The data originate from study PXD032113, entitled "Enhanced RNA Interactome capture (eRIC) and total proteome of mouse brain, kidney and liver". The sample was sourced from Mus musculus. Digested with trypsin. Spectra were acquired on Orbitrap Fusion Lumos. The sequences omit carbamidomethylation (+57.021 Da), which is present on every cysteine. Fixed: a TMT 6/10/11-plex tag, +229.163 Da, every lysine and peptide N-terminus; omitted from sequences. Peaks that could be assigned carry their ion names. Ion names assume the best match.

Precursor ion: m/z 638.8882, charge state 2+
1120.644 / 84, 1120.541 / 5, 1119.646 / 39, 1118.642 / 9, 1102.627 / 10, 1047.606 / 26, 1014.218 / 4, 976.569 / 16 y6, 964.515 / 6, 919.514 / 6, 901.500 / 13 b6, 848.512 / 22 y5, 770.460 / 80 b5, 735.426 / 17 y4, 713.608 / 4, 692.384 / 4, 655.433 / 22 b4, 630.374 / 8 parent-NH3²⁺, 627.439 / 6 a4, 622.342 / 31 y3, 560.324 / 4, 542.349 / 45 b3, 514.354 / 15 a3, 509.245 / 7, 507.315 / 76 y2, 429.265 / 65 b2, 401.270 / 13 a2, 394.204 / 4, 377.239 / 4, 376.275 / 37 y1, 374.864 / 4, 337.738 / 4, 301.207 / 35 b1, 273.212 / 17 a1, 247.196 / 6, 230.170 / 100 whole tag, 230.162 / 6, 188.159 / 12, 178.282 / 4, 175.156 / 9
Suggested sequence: AQLIDMK, 0.99
Chemical formula: C51[13C]8H103N11[15N]2O15S
Mass error: -0.6 ppm
Explained intensity: 70%
Neutral mass: 1275.762 Da
Residues whose order the peaks leave open: none